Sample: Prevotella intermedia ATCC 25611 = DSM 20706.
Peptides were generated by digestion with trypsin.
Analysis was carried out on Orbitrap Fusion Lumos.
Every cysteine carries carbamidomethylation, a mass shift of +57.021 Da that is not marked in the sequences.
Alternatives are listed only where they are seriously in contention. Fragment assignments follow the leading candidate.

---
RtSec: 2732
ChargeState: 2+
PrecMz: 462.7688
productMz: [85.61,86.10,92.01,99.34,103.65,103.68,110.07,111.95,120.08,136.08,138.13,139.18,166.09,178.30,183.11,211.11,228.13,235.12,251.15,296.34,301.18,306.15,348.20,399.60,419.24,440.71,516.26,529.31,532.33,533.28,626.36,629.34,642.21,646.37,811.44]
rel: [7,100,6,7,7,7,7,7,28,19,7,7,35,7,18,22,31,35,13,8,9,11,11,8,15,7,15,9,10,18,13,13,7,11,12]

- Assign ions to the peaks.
  86.10 imm. L/I | 110.07 imm. H | 120.08 imm. F | 166.09 y1 | 211.11 b2-NH3 | 228.13 b2 | 235.12 int PH | 251.15 int HL | 306.15 int APH | 348.20 int PHL | 419.24 int APHL | 516.26 b5-NH3 | 529.31 y4 | 533.28 b5 | 626.36 y5 | 629.34 b6-NH3 | 646.37 b6 | 811.44 y7

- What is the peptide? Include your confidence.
  LNAPHLLF - firm, 99%